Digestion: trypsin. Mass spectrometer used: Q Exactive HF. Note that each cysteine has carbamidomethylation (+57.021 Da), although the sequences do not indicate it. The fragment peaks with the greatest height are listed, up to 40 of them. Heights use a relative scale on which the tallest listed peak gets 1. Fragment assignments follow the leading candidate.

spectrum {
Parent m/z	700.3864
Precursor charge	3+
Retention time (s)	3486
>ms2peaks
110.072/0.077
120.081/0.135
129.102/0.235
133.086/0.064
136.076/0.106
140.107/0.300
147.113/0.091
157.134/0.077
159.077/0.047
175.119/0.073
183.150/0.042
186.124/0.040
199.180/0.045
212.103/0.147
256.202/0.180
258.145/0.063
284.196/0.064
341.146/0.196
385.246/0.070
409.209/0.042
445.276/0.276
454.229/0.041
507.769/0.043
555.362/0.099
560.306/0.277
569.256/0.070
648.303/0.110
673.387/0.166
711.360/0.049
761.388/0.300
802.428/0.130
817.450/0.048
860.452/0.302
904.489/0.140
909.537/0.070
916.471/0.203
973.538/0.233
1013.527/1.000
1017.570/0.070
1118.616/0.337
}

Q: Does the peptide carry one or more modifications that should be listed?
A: Yes, specifically oxidation on M6.

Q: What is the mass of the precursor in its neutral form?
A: 2098.137 Da, i.e. (m/z − 1.00728) × 3.

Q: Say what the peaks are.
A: 1013.527 [y9], 860.452 [b8], 761.388 [b7], 560.306 [y5], 445.276 [y4], 129.102 [y1-H2O], 973.538 [b9], 916.471 [y8], 341.146 [internal PNE], 673.387 [y6], 212.103 [internal PN], 904.489 [b17-NH3++], 802.428 [y7], 648.303 [b6], 147.113 [y1], 569.256 [internal PNEID], 909.537 [b9-CH4SO], 258.145 [y2-NH3], 454.229 [internal LPNE], 186.124 [b2]

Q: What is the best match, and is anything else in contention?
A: GKDLSM[Oxidation]IVLLPNEIDGLQK [99%]